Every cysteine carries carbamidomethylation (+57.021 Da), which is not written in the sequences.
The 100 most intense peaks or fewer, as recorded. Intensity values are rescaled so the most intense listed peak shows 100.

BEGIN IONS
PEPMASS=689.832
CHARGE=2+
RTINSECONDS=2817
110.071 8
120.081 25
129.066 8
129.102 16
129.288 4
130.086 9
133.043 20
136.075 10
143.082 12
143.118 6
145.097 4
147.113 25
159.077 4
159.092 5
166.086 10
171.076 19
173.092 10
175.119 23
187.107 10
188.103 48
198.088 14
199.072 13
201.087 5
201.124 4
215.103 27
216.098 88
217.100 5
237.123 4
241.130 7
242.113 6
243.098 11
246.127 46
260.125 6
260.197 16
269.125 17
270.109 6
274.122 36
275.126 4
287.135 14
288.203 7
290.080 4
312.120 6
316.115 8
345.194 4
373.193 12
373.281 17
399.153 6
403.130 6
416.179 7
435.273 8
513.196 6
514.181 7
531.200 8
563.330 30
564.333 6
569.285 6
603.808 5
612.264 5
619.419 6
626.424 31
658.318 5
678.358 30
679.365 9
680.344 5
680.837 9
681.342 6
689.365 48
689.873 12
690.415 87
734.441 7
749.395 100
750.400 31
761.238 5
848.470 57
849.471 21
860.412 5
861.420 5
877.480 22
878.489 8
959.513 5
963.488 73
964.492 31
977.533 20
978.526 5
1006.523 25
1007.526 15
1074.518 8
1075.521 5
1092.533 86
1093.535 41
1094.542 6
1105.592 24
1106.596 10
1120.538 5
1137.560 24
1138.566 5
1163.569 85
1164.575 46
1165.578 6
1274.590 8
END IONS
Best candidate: NTAEDVADQFLR
Chance of being right: 99%
Molecular formula: C58H91N17O22
Monoisotopic mass: 1377.6525 Da
Backbone bonds with an ion: 10 of 11
Neutral mass: 1377.649 Da
Termini: one end was not made by the enzyme
Residues the ladder does not order: N1-T2
Fragment ions:
120.08 Imm-F
145.10 int. TA-CO
173.09 int. TA
175.12 y1
187.11 int. DV-CO
188.10 a2
198.09 b2-H2O
199.07 b2-NH3
201.09 int. AE
215.10 int. DV
216.10 b2
217.10 b2 isotope
269.13 b3-H2O
270.11 b3-NH3
287.14 b3
288.20 y2
316.12 int. AED
399.15 b4-NH3
416.18 b4
435.27 y3
513.20 b5-H2O
514.18 b5-NH3
531.20 b5
563.33 y4
564.33 y4 isotope
612.26 b6-H2O
678.36 y5
679.37 y5 isotope
749.40 y6
750.40 y6 isotope
848.47 y7
849.47 y7 isotope
963.49 y8
964.49 y8 isotope
1074.52 y9-H2O
1075.52 y9-H2O isotope
1092.53 y9
1093.54 y9 isotope
1094.54 y9 2nd isotope
1163.57 y10
1164.58 y10 isotope
1165.58 y10 2nd isotope

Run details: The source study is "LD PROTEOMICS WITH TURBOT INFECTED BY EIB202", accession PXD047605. Sample origin: Scophthalmus maximus. Experimental condition: material: liver lipid droplets; time: 48 hours post-injection; treatment: PBS injection (control). Protein cleavage by trypsin. Instrument: Q Exactive HF; fragmentation: HCD.